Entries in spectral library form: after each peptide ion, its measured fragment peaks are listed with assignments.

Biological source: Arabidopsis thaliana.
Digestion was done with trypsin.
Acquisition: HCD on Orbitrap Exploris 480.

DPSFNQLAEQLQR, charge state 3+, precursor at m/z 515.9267
120.081 | 11 (imm(F))
129.066 | 10
129.103 | 9
130.050 | 24
147.077 | 40
147.113 | 7
157.135 | 8 (int. LA-CO)
159.092 | 29
167.082 | 7
170.061 | 15
175.119 | 30 (y1)
185.093 | 22 (a2)
185.129 | 19 (int. LA)
187.087 | 9
201.088 | 16 (int. AE)
216.099 | 13
217.082 | 8
226.084 | 9
227.284 | 10
227.300 | 44
234.109 | 41
240.098 | 7
241.134 | 16
243.110 | 9 (int. NQ)
258.161 | 40
263.659 | 8
269.128 | 6
281.120 | 10
282.110 | 17 (b3-H2O)
286.153 | 16 (y2-NH3)
298.214 | 8
300.120 | 14 (b3)
303.179 | 19 (y2)
303.204 | 15
312.157 | 8
329.149 | 6 (int. AEQ)
330.167 | 10
345.149 | 13
353.183 | 8
399.236 | 7 (y3-NH3)
416.262 | 34 (y3)
429.179 | 16 (b4-H2O)
429.237 | 9
446.204 | 6 (int. PSFN)
527.295 | 18 (y4-NH3)
544.320 | 44 (y4)
561.230 | 30 (b5)
574.263 | 7 (int. PSFNQ)
578.257 | 29
614.364 | 6
632.367 | 8
655.357 | 14 (y5-H2O)
672.266 | 19 (b6-NH3)
673.287 | 8
673.364 | 87 (y5)
689.291 | 69 (b6)
727.376 | 8 (y6-NH3)
744.402 | 100 (y6)
745.458 | 18
785.365 | 6
802.378 | 16 (b7)
844.518 | 13
857.487 | 9 (y7)
1568.616 | 7
Estimated probability: 99%

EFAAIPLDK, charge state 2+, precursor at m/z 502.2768
120.081 | 20 (imm(F))
129.103 | 11 (y1-H2O)
130.066 | 2
130.086 | 5 (y1-NH3)
136.076 | 2
143.082 | 2 (int. AA)
147.114 | 7 (y1)
153.185 | 1
156.010 | 1
157.134 | 5 (int. AI-CO)
159.092 | 6
178.787 | 1
183.150 | 5 (int. IP-CO)
185.129 | 2 (int. AI)
186.092 | 5
191.119 | 2 (int. FA-CO)
204.103 | 2
209.141 | 1
211.145 | 8 (int. IP)
219.114 | 2 (int. FA)
226.119 | 2
227.289 | 6
227.305 | 3
229.486 | 1
231.113 | 26
234.145 | 3
236.644 | 1 (y4^2)
237.135 | 3
244.130 | 3 (y2-H2O)
244.515 | 1
249.124 | 36 (a2)
254.186 | 1
256.166 | 1 (int. AAI)
259.108 | 6 (b2-H2O)
262.141 | 22 (y2)
277.119 | 8 (b2)
282.181 | 2 (int. AIP)
290.149 | 1 (int. FAA)
293.185 | 1 (y5^2)
302.151 | 9
307.769 | 1
326.172 | 13 (int. PLD)
330.146 | 32 (b3-H2O)
344.182 | 3
345.712 | 1
348.158 | 2 (b3)
353.220 | 2 (int. AAIP)
360.106 | 1
373.187 | 3
375.225 | 7 (y3)
401.183 | 11 (b4-H2O)
420.209 | 2
421.260 | 1
439.257 | 2 (int. IPLD)
454.267 | 5 (y4-H2O)
472.278 | 100 (y4)
549.315 | 2
567.353 | 1 (y5-H2O)
585.361 | 18 (y5)
656.399 | 17 (y6)
670.308 | 4
693.851 | 1
727.437 | 22 (y7)
732.497 | 1
Estimated probability: 99%

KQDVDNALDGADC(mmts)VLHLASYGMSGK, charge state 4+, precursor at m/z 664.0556
120.081 | 47
129.103 | 42 (y1-H2O)
131.118 | 10
136.076 | 18 (imm(Y))
145.180 | 10
147.113 | 33 (y1)
159.092 | 10
173.129 | 36
175.119 | 14
201.124 | 17 (int. LD-CO)
204.135 | 19 (y2)
227.293 | 94
229.118 | 12 (int. LD)
235.095 | 20
244.094 | 14 (int. QD)
251.151 | 13 (int. LH)
262.141 | 15
291.167 | 37 (y3)
293.659 | 23
300.159 | 9
346.623 | 10
355.014 | 10
355.163 | 10 (b3-NH3)
386.187 | 19 (b7^2)
389.241 | 15
441.213 | 10
442.209 | 11
471.258 | 11 (b4)
479.229 | 16 (y5)
480.607 | 9
508.121 | 10
526.259 | 11
530.468 | 10
537.420 | 10
579.316 | 15
582.297 | 13 (y11^2)
586.316 | 19
599.378 | 28
618.607 | 9
683.305 | 15 (b6-NH3)
686.668 | 10
700.328 | 49 (b6)
706.334 | 16 (y13^2)
729.325 | 15 (y7)
730.021 | 12
754.343 | 28 (b7-NH3)
763.849 | 25 (y14^2)
771.364 | 100 (b7)
800.365 | 45 (y8)
819.362 | 9 (y16-NH3^2)
825.456 | 12
827.873 | 52 (y16^2)
838.463 | 12
857.900 | 11
868.397 | 9
885.388 | 59 (y17^2)
910.431 | 13
913.447 | 33 (y9)
941.932 | 12 (y18^2)
1026.009 | 20
1041.457 | 10
1050.505 | 42 (y10)
1163.594 | 14 (y11)
1479.598 | 9
Estimated probability: 99%

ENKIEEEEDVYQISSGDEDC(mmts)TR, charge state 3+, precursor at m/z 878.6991
129.103 | 7
136.076 | 59 (imm(Y))
147.077 | 3
175.120 | 7 (y1)
181.098 | 10
197.129 | 2
201.124 | 3 (int. IS)
214.156 | 4
226.083 | 3 (b2-H2O)
227.299 | 17
245.078 | 4 (int. ED)
259.093 | 5 (int. EE)
292.130 | 19 (int. YQ)
311.173 | 2
354.178 | 3 (b3-H2O)
370.125 | 2
372.189 | 3 (b3)
374.121 | 2 (int. EED)
391.200 | 2 (int. VYQ)
425.165 | 11 (y3)
467.262 | 8 (b4-H2O)
485.153 | 2
485.274 | 4 (b4)
503.163 | 3 (int. EEED)
540.191 | 7 (y4)
549.737 | 2 (b9-H2O^2)
558.740 | 9 (b9^2)
594.277 | 5
596.308 | 6 (b5-H2O)
602.234 | 2
608.273 | 3 (b10^2)
614.315 | 5 (b5)
619.746 | 5 (y11-H2O^2)
669.235 | 18 (y5)
725.351 | 2 (b6-H2O)
743.357 | 4 (b6)
784.261 | 6 (y6)
841.283 | 31 (y7)
854.393 | 4 (b7-H2O)
872.400 | 4 (b7)
928.316 | 39 (y8)
972.454 | 3
979.330 | 3
983.433 | 2 (b17^2)
997.342 | 7 (y9-H2O)
998.332 | 3
1001.444 | 3 (b8)
1015.348 | 100 (y9)
1086.497 | 2
1098.465 | 9 (b9-H2O)
1110.421 | 3 (y10-H2O)
1116.471 | 25 (b9)
1128.433 | 44 (y10)
1180.506 | 2
1197.536 | 8 (b10-H2O)
1215.540 | 21 (b10)
1238.484 | 2 (y11-H2O)
1239.466 | 8 (y11-NH3)
1256.492 | 13 (y11)
1360.598 | 2 (b11-H2O)
1378.611 | 7 (b11)
1419.562 | 7 (y12)
1489.667 | 2
1506.666 | 6 (b12)
Estimated probability: 99%